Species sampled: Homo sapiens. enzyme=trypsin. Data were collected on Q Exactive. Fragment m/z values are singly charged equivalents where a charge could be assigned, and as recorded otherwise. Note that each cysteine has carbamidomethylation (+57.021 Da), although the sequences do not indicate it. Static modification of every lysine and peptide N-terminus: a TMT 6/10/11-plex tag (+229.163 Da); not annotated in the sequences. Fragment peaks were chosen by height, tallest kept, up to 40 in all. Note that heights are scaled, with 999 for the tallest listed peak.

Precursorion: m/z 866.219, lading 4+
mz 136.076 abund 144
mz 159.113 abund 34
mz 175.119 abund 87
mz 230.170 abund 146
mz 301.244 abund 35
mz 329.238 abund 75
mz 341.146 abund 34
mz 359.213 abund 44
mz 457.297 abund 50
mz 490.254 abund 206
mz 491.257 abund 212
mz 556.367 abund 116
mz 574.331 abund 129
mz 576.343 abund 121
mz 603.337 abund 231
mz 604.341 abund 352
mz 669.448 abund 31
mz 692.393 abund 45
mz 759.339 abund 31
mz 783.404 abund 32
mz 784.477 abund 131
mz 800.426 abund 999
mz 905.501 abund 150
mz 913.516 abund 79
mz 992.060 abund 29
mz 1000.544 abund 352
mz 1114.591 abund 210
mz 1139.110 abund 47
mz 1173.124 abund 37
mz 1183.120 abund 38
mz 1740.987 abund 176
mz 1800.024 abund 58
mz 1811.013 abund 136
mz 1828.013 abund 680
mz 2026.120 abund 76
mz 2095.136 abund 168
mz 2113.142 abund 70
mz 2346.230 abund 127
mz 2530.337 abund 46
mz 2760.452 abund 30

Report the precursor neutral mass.
Subtract 1.00728 from the m/z and multiply the result by 4: 3460.847 Da.

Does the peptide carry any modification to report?
No reportable modification.

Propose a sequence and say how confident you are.
#1 VQVLDTNDLRPLFSPTSYSVSLPENTAIR, confident

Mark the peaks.
175.119 y1 | 574.331 y5 | 800.426 y7 | 913.516 y8 | 1000.544 y9 | 329.238 b1 | 457.297 b2 | 556.367 b3 | 669.448 b4 | 784.477 b5 | 1114.591 b8 | 692.393 b10^2 | 1740.987 b13 | 1828.013 b14 | 2026.120 b16 | 2113.142 b17 | 783.404 y7-NH3 | 905.501 b14-H2O^2 | 2095.136 b17-H2O | 2346.230 b19-NH3 | 1173.124 b19-H2O^2 | 301.244 a1 | 1800.024 a14 | 341.146 int PEN | 136.076 Imm-Y | 230.170 whole tag

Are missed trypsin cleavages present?
Count: 0.